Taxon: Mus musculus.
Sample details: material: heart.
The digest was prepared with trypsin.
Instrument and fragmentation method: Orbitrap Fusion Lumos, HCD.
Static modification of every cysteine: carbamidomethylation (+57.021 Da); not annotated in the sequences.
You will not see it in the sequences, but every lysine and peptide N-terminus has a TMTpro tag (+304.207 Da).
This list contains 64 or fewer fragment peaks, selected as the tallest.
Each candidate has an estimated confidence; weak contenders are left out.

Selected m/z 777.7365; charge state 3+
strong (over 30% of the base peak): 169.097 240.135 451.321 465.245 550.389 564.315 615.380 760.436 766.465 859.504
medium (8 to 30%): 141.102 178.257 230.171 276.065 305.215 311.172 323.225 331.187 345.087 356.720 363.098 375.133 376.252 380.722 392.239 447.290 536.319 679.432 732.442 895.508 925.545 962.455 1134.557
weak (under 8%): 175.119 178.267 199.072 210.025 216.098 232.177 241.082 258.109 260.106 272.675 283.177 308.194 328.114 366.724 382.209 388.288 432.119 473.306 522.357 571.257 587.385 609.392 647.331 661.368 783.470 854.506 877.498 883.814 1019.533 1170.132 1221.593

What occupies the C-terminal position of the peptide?
K = lysine.

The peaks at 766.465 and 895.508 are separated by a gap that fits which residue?
A gap of 129.043 fits glutamate (E), residue mass 129.043.

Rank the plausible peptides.
CVPVVCDSSQESEVK
How sure: 99%
Not ruled out: n/a

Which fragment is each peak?
451.32 → y1
550.39 → y2
679.43 → y3
766.47 → y4
895.51 → y5
465.25 → b1
564.32 → b2
661.37 → b3
760.44 → b4
859.50 → b5
1019.53 → b6
1134.56 → b7
1221.59 → b8
877.50 → y5-H2O
536.32 → a2
732.44 → a4
216.10 → internal-SQ
258.11 → internal-QE
260.11 → internal-VC
276.07 → internal-CD
345.09 → internal-CDS-H2O
363.10 → internal-CDS
375.13 → internal-VCD
571.26 → internal-PVVCD
305.22 → intact tag